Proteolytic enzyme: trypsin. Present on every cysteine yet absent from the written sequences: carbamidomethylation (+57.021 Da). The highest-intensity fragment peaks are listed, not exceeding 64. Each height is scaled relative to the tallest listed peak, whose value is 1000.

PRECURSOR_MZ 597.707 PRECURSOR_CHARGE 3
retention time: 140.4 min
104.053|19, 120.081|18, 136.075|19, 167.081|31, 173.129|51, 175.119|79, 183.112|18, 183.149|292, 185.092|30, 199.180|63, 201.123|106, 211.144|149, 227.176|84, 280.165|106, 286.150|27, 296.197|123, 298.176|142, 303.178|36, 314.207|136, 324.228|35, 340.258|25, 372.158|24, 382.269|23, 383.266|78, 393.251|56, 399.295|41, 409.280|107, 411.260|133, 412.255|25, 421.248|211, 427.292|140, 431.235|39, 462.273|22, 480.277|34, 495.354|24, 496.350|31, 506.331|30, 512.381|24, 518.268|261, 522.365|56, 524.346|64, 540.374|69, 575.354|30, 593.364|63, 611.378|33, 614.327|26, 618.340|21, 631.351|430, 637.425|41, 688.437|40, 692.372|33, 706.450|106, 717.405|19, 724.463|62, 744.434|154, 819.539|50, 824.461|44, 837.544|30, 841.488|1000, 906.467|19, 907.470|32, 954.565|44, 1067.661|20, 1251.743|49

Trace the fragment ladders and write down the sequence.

Precursor at m/z 597.707 and 3+, hence neutral mass 1790.099 Da.

Here is the y series, read from the C-terminus and starting from water plus a proton (19.018):
y1 175.119: +156.101 = R
y2 303.178: +128.059 = Q
y3 431.235: +128.057 = Q
y4 518.268: +87.033 = S
y5 631.351: +113.083 = L/I
y6 744.434: +113.083 = L/I
y7 841.488: +97.054 = P
y8 954.565: +113.077 = L/I
y9 1067.661: +113.096 = L/I
y11 1251.743: +184.082 = a mass that would fit P + S
Final y -> MH+: 539.36 = a gap (residues unknown)

b fragments, read from the N-terminus, starting with one proton (1.007):
b2 201.123: +200.116 = a mass that would fit L/I + S, or T + V
b3 314.207: +113.084 = L/I
b4 427.292: +113.085 = L/I
b5 540.374: +113.082 = L/I
b6 637.425: +97.051 = P
b7 724.463: +87.038 = S
b8 837.544: +113.081 = L/I

Together the steps give [200.116 Da]LLLPSLLPLLSQQR, with each open stretch written as its mass. L is written for L/I.

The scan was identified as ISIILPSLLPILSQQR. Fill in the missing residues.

200.116: IS, 200.116 by calculation
Whole peptide: calculated 1790.103 Da, measured 1790.099.

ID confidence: very high, 99%
Peak labels: 167.081 int(PS-H2O), 173.129 a2, 175.119 y1, 183.112 b2-H2O, 183.149 int(LP-CO), 185.092 int(PS), 199.180 int(II-CO), 201.123 b2, 211.144 int(LP), 227.176 int(II), 280.165 int(LPS-H2O), 286.150 y2-NH3, 296.197 b3-H2O, 298.176 int(LPS), 303.178 y2, 314.207 b3, 324.228 int(ILP), 340.258 int(IIL), 399.295 a4, 409.280 b4-H2O, 411.260 int(ILPS), 421.248 y7 2+, 427.292 b4, 431.235 y3, 512.381 a5, 518.268 y4, 522.365 b5-H2O, 540.374 b5, 614.327 y5-NH3, 631.351 y5, 637.425 b6, 706.450 b7-H2O, 724.463 b7, 744.434 y6, 819.539 b8-H2O, 824.461 y7-NH3, 837.544 b8, 841.488 y7, 954.565 y8, 1067.661 y9, 1251.743 y11